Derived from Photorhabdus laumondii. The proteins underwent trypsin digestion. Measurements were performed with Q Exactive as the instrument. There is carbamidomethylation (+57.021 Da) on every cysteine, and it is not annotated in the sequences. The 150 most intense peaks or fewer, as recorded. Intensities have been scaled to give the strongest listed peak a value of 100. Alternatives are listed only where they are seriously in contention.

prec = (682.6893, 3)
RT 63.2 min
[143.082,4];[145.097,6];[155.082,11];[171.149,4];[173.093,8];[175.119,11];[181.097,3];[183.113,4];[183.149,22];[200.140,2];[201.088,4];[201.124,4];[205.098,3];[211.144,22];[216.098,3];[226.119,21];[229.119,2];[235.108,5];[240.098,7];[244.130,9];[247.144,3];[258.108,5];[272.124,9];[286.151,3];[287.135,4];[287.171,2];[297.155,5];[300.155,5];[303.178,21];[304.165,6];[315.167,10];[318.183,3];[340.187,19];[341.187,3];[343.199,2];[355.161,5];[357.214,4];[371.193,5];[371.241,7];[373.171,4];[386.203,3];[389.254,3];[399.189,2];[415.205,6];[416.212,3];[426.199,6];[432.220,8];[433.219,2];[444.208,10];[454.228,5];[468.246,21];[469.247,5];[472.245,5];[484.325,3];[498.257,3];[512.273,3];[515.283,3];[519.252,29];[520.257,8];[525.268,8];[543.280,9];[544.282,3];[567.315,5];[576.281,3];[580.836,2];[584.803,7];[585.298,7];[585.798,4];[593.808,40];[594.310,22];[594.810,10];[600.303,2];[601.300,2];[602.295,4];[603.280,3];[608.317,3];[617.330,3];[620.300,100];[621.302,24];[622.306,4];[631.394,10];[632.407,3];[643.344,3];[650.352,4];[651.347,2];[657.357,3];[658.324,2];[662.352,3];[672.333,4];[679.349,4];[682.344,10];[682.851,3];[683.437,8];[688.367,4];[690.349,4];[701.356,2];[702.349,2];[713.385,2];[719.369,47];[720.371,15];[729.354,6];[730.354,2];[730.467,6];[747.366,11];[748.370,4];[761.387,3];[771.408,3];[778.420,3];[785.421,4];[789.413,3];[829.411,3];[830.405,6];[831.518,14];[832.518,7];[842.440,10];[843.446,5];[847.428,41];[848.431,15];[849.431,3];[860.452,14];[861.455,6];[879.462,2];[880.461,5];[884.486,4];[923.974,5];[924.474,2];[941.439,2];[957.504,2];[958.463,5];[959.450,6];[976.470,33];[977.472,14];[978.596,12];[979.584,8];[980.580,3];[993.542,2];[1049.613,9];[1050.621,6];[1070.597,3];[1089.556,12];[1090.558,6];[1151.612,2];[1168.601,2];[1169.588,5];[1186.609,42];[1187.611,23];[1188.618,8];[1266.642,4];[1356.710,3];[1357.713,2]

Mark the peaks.
175.12 is y1 +R | 303.18 is y2 +Q | 432.22 is y3 +E | 519.25 is y4 +S | 620.30 is y5 +T | 719.37 is y6 +V | 847.43 is y7 +Q | 976.47 is y8 +E | 1089.56 is y9 +L | 1186.61 is y10 +P | 593.81 is y10 2+ | 650.35 is y11 2+ +L | 1356.71 is y12 +G | 173.09 is b2 +AT | 244.13 is b3 +A | 315.17 is b4 +A | 444.21 is b5 +E | 543.28 is b6 +V | 690.35 is b7 +F | 747.37 is b8 +G | 860.45 is b9 +L | 957.50 is b10 +P | 1070.60 is b11 +L | 286.15 is y2-NH3 | 602.30 is y5-H2O | 603.28 is y5-NH3 | 701.36 is y6-H2O | 702.35 is y6-NH3 | 829.41 is y7-H2O | 830.41 is y7-NH3 | 958.46 is y8-H2O | 959.45 is y8-NH3 | 1168.60 is y10-H2O | 1169.59 is y10-NH3 | 584.80 is y10-H2O 2+ | 155.08 is b2-H2O | 226.12 is b3-H2O | 297.16 is b4-H2O | 426.20 is b5-H2O | 525.27 is b6-H2O | 672.33 is b7-H2O | 729.35 is b8-H2O | 842.44 is b9-H2O | 145.10 is a2 | 287.17 is a4 | 416.21 is a5 | 515.28 is a6 | 662.35 is a7 | 143.08 is int. AA | 183.11 is int. VT-H2O | 183.15 is int. LP-CO | 201.09 is int. AE | 201.12 is int. VT | 205.10 is int. FG | 211.14 is int. LP | 229.12 is int. EV | 240.10 is int. EQ-H2O | 247.14 is int. VF | 258.11 is int. EQ | 272.12 is int. AAE | 300.16 is int. AEV | 304.17 is int. VFG | 318.18 is int. FGL | 340.19 is int. PLE | 371.19 is int. LEQ | 373.17 is int. TAAE | 468.25 is int. PLEQ | 567.32 is int. PLEQV | 341.19 is int. PLE 13C | 433.22 is y3 13C | 469.25 is int. PLEQ 13C | 520.26 is y4 13C | 544.28 is b6 13C | 585.30 is y10-H2O 2+ 13C | 585.80 is y10-H2O 2+ 13C2 | 594.31 is y10 2+ 13C | 594.81 is y10 2+ 13C2 | 621.30 is y5 13C | 622.31 is y5 13C2 | 720.37 is y6 13C | 730.35 is b8-H2O 13C | 748.37 is b8 13C | 843.45 is b9-H2O 13C | 848.43 is y7 13C | 849.43 is y7 13C2 | 861.46 is b9 13C | 977.47 is y8 13C | 1090.56 is y9 13C | 1187.61 is y10 13C | 1188.62 is y10 13C2 | 1357.71 is y12 13C

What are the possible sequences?
ATAAEVFGLPLEQVTSEQR
How sure: 99%
Alternative assignments: none in contention
Probably mixed in: VSQAFTVFLPVR (2+), giving 371.24 is y3 | 386.20 is b4 | 484.33 is y4 | 631.39 is y5 | 730.47 is y6 | 831.52 is y7 | 880.46 is b8 | 993.54 is b9 | 1049.61 is y9